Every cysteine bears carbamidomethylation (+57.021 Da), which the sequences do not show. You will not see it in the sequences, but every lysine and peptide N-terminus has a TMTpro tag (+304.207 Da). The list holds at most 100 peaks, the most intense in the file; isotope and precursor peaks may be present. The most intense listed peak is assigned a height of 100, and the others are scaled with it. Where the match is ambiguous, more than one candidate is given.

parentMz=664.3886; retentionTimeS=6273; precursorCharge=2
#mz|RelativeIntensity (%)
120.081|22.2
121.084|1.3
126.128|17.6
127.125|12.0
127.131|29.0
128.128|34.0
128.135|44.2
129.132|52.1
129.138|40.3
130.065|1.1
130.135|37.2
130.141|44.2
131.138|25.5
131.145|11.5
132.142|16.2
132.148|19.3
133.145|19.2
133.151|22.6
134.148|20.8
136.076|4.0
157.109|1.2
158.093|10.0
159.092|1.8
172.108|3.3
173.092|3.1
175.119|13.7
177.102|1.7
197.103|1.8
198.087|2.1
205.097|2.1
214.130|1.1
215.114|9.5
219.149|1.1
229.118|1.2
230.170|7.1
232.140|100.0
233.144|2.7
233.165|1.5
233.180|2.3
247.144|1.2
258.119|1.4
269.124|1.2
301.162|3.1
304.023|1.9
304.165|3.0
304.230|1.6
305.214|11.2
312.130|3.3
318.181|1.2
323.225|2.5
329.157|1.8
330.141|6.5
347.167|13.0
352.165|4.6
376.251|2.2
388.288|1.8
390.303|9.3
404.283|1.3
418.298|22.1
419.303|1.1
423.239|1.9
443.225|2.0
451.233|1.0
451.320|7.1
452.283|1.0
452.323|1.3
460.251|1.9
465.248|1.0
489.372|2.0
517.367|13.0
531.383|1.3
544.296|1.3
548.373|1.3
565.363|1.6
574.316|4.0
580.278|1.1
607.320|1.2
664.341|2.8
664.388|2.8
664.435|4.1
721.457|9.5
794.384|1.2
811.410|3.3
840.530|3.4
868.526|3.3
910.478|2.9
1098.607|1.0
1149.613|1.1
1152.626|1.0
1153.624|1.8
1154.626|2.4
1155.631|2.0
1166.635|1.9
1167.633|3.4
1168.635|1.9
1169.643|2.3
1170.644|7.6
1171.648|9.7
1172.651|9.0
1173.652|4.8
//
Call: LVFGFLN[+0.9840]GR (99%)
PTMs: deamidation on N7
Chemical formula: C57[13C]7H99N13[15N]2O15
Error: +0.4 ppm
Matched intensity: 85%
Bonds covered: 7 of 8
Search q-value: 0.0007
Protein match: Purine nucleoside phosphorylase (Pnp, P85973)
Residues: 68-76
Species: Rattus norvegicus
Order not shown by the fragments: F3-G4
Marked peaks: imm(F) 120.081; imm(F) isotope 121.084; reporter 126.128; reporter 127.125; reporter 127.131; reporter 128.128; reporter 128.135; reporter 129.132; reporter 129.138; reporter 130.135; reporter 130.141; reporter 131.138; reporter 131.145; reporter 132.142; reporter 132.148; reporter 133.145; reporter 133.151; reporter 134.148; y1-H2O+ 157.109; y1-NH3+ 158.093; y1+ 175.119; internal FG-CO 177.102; internal FG 205.097; y2-H2O+ 214.130; y2-NH3+ 215.114; internal VF-CO 219.149; internal LN[+0.9840] 229.118; y2+ 232.140; y2+ isotope 233.144; internal VF 247.144; y5++ 304.165; whole tag 305.214; internal GFL 318.181; y3-H2O+ 329.157; y3-NH3+ 330.141; y3+ 347.167; internal FGF 352.165; a1+ 390.303; b1+ 418.298; b1+ isotope 419.303; y4-NH3+ 443.225; internal VFGF 451.233; y4+ 460.251; internal FGFL 465.248; a2+ 489.372; b2+ 517.367; y5+ 607.320; precursor++ 664.388; b4+ 721.457; y7-NH3+ 794.384; y7+ 811.410; a5+ 840.530; b5+ 868.526; y8+ 910.478

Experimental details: This sample is of Rattus norvegicus origin. The sample: strain: Wistar (RjHan:WI), male; material: liver; fraction: 1. Protease: trypsin. Mass spectrometer: Q Exactive HF. Fragmentation method: HCD.